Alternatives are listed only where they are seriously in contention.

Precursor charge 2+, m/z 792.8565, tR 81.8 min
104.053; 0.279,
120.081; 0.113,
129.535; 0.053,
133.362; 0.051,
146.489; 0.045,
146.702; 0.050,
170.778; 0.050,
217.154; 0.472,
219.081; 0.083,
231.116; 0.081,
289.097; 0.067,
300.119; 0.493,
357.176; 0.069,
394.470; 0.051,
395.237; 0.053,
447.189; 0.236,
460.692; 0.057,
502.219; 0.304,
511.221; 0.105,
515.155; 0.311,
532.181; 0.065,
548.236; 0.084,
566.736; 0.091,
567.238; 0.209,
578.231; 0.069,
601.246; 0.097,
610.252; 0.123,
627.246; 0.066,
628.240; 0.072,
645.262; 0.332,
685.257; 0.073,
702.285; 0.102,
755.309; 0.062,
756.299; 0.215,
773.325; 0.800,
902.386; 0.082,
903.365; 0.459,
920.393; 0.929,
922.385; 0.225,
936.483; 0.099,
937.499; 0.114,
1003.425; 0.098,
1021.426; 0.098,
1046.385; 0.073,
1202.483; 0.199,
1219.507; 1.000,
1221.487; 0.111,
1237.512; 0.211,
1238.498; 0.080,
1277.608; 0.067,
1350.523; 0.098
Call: QC[+57.0215]QDLGAFTESMVV
Match probability: 0.99
PTMs: carbamidomethylation on C2 | Precursor mass error: +1.6 ppm | Cleavages seen: 8 of 13 | Source protein: Complement C3 (C3, P01024) | Position in protein: 1645-1658 | Organism: Homo sapiens | Cleavage: one end was not made by the enzyme
Fragment matches: 1219.507: b11-H2O; 920.393: b8; 773.325: b7; 217.154: y2; 903.365: b8-NH3; 645.262: b5; 515.155: b4-NH3; 104.053: imm M; 447.189: internal ESMV; 756.299: b7-NH3; 1237.512: b11; 120.081: imm F; 702.285: b6; 1003.425: b9-H2O; 219.081: internal SM; 902.386: b8-H2O; 231.116: internal MV; 685.257: b6-NH3; 628.240: b5-NH3; 357.176: internal QDL; 289.097: b2; 532.181: b4; 755.309: b7-H2O

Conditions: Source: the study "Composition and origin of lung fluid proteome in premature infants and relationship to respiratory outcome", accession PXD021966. Taxon: Homo sapiens. Experimental condition: material: tracheal aspirate; clinical group: intubated premature infant with lung injury. Digest: trypsin. Spectra from Q Exactive, fragmentation method HCD.